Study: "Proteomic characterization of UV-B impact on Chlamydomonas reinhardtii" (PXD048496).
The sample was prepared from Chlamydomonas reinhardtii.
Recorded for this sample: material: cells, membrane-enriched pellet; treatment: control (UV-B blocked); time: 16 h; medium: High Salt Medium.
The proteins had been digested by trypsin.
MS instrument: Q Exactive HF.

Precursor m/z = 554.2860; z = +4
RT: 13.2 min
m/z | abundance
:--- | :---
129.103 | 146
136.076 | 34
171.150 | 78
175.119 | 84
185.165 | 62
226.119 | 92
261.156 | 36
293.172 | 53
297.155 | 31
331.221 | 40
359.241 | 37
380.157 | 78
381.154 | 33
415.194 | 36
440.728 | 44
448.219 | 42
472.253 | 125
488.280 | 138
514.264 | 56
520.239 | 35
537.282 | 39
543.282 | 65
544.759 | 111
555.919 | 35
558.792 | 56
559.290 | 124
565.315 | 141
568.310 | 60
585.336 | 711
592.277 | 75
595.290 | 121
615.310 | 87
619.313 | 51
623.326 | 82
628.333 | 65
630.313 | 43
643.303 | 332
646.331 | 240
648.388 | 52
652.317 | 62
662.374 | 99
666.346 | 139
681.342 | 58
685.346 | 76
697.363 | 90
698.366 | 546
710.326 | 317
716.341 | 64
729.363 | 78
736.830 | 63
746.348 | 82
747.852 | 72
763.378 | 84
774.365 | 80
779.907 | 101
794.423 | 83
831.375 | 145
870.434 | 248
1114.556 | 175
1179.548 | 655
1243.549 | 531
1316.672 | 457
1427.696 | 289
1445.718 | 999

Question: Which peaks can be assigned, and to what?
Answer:
y1 +R 175.119
y3 +AI 359.241
y4 +E 488.280
y5 +P 585.336
y5^2+ 293.172
y11^2+ 628.333
b3 +ERE 415.194
b4 +V 514.264
b5 +E 643.303
b7 +MG 831.375
b9^2+ +KE 544.759
y5-17 568.310
a5 615.310

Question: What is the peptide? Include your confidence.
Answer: EREVEMGKEDLANKPEAIR [high, 99%]

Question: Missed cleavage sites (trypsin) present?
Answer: 2, on the C-terminal side of R2 and K8.

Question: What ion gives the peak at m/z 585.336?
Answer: The peak at m/z 585.336 is the ion y5, which here means the last 5 residues (PEAIR), charge 1+.